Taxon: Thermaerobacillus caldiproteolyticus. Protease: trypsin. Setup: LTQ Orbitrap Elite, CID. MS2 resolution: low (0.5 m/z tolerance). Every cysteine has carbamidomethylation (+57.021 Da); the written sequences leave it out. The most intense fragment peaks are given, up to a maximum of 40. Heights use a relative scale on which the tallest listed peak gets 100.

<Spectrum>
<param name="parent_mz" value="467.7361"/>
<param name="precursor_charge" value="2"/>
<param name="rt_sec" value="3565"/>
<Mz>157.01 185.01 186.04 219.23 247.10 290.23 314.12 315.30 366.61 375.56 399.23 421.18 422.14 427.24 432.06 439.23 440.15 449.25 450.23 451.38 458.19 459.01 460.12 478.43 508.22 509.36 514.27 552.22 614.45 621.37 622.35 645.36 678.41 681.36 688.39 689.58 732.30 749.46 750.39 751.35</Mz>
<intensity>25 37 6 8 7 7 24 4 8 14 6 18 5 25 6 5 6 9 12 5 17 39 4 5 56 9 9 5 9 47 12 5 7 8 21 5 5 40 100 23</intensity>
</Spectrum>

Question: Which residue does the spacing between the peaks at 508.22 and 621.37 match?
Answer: gap=113.15; residue=leucine or isoleucine (L/I); residue mass=113.08

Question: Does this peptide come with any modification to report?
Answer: No modifications to list.

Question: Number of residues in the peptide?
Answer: The peptide has 8 residues.

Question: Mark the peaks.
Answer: {"290.23": "y2 +DR", "421.18": "y3 +M", "508.22": "y4 +S", "621.37": "y5 +L", "750.39": "y6 +E", "185.01": "b2 +AL", "314.12": "b3 +E", "427.24": "b4 +L", "514.27": "b5 +S", "645.36": "b6 +M", "399.23": "a4", "157.01": "y1-H2O or a2", "459.01": "p-H2O++", "422.14": "y3 isotope", "509.36": "y4 isotope", "622.35": "y5 isotope", "751.35": "y6 isotope"}

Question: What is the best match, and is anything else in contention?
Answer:
#1 ALELSMDR	0.99